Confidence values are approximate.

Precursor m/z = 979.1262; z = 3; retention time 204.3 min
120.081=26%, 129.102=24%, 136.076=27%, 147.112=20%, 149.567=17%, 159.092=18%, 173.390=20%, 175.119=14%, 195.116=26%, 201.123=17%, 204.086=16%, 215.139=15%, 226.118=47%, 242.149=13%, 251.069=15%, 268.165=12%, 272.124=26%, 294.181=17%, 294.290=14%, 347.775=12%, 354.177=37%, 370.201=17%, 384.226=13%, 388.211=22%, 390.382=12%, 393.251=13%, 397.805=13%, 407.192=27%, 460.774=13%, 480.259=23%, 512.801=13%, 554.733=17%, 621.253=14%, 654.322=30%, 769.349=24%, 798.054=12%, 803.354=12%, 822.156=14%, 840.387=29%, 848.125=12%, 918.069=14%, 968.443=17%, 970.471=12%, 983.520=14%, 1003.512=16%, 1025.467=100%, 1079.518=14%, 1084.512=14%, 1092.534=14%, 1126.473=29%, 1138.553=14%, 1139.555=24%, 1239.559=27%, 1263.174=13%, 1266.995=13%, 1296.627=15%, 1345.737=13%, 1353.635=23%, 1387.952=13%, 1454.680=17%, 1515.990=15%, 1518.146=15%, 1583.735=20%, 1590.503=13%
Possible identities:
- VGDYDASLGTM(ox)LLETGGTIGQADSSWFK (confidence 0.99)
PTMs: oxidation on M11
Assignments: 147.11 (y1+), 294.18 (y2+), 480.26 (y3+), 654.32 (y5+), 769.35 (y6+), 840.39 (y7+), 968.44 (y8+), 1025.47 (y9+), 1138.55 (y10+), 1296.63 (y12+), 1353.64 (y13+), 1454.68 (y14+), 1583.74 (y15+), 272.12 (b3+), 621.25 (b6+), 1126.47 (b11+), 1239.56 (b12+), 803.35 (b8-H2O+), 129.10 (a2+), 201.12 (internal-SL), 215.14 (internal-TI), 120.08 (imm. F), 136.08 (imm. Y), 159.09 (imm. W)

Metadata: Recorded for this sample: organism: human gut microbiota; material: fecal microbes (stool). Protease for the digest: trypsin. The fragmentation method was HCD, and the measurements were made on Orbitrap Fusion.